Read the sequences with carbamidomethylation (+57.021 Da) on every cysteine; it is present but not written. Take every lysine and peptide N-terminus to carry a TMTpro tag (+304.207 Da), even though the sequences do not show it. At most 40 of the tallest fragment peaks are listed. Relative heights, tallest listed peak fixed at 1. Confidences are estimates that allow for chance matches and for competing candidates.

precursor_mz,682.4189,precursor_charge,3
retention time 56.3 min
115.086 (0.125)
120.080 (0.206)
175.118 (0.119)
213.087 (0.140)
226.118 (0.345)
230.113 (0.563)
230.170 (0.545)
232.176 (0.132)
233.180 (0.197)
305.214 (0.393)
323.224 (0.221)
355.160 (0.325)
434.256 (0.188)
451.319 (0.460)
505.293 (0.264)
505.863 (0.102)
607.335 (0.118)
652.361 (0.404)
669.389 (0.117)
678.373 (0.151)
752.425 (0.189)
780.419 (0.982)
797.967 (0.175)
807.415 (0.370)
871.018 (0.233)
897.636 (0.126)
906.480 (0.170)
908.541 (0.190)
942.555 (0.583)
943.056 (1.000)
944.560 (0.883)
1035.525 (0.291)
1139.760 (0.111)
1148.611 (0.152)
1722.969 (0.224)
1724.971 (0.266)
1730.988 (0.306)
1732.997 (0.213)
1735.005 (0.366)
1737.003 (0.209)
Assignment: none found

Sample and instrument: Origin (species): Homo sapiens. The peptides come from proteins digested with trypsin. Spectra were acquired by HCD fragmentation; the instrument was Orbitrap Exploris 480.